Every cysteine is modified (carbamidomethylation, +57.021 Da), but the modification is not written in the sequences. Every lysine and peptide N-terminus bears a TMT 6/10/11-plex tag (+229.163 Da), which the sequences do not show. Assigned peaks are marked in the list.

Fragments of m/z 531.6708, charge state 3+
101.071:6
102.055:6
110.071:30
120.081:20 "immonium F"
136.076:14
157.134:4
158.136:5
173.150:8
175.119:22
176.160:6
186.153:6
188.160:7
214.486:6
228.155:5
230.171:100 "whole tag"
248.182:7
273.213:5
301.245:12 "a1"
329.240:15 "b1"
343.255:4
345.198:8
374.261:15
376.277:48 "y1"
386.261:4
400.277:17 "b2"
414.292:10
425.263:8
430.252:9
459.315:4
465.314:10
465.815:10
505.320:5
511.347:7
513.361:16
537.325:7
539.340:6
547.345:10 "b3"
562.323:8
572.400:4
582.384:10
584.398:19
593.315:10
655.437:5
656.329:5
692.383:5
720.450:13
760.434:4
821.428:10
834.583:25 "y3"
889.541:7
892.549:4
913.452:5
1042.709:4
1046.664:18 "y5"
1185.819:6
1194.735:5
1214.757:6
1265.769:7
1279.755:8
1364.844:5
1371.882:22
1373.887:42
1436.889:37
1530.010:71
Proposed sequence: VAFPDTKK (95%)
PTMs: only the fixed ones | Chemical formula: C66[13C]12H128N13[15N]3O18 | Theoretical neutral mass: 1591.9906 Da | Mass error: -0.0 ppm | Share of listed intensity explained: 31% | Backbone bonds with an ion: 5 of 7 | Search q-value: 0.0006 | Stretches of unproven order: P4-D5, T6-K7

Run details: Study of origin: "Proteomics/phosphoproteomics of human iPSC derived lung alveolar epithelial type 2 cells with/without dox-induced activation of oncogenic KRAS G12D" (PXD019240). The sample was prepared from Homo sapiens. The sample: strain: iPSC line with NKX2-1 GFP and SFTPC tdTomato reporters; material: iPSC-derived alveolar epithelial type 2 cells; genotype: doxycycline-inducible KRAS G12D in AAVS1; extract: whole proteome; tmt mix: doxycycline vs vehicle. Protease used: trypsin. Instrument = Q Exactive HF-X. Where isotope peaks gave a fragment's charge, it was converted to its singly charged m/z.